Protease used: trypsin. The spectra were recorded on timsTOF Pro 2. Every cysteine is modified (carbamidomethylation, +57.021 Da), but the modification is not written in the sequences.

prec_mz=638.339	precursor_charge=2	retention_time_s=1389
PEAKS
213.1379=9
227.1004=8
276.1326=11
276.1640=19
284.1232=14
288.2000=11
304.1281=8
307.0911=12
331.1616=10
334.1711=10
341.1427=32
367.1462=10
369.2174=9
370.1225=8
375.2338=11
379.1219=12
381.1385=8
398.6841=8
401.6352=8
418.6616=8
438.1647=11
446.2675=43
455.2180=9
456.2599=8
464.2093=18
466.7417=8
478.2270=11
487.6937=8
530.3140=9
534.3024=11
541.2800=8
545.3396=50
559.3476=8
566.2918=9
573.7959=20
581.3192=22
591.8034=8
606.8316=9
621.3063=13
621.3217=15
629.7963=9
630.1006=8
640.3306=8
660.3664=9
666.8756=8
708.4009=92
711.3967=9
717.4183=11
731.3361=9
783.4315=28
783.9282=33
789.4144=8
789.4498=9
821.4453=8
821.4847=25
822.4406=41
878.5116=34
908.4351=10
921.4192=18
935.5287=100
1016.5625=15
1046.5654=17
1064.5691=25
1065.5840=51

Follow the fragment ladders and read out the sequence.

The precursor ion at m/z 638.339 carries charge 2+, so its neutral mass is 1274.663 Da.

y-ion ladder, read starting at the C-terminus, from H2O plus a proton (19.018):
y2 276.1640: +257.1462 = tentatively E + K, or R + T, order unknown
y3 375.2338: +99.0698 = V
y4 446.2675: +71.0337 = A
y5 545.3396: +99.0721 = V
y6 708.4009: +163.0613 = Y
y7 821.4847: +113.0838 = L/I
y8 878.5116: +57.0269 = G
y9 935.5287: +57.0171 = G
y10 1064.5691: +129.0404 = E
The last y ion falls 211.10 short of MH+, which corresponds to tentatively N + P, order unknown

b fragments, read from the N-terminus, starting with one proton (1.007):
b? 341.1427: +340.1354 = an unread stretch
b? 731.3361: +390.1934 = an unread stretch

Combined: (211.10 Da)EGGLYVAV(257.1462 Da). These steps give only the mass of each gap. Mass does not tell L from I, so L stands for either.

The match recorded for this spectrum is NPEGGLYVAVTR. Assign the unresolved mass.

NP accounts for the 211.10 gap (calc. 211.096).
TR accounts for the 257.1462 gap (calc. 257.149).
The whole peptide comes to 1274.662 Da, against 1274.663 measured.

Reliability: 99%
Peak annotations: y(2) at 276.16, y(3) at 375.23, y(4) at 446.27, y(5) at 545.34, y(6) at 708.40, y(7) at 821.48, y(8) at 878.51, y(9) at 935.53, y(10) at 1064.57, y(11)++ at 581.32, b(3) at 341.14, b(7) at 731.34, y(10)-H2O at 1046.57, b(4)-NH3 at 381.14, b(5)-NH3 at 438.16, int. PE at 227.10, int. PEG at 284.12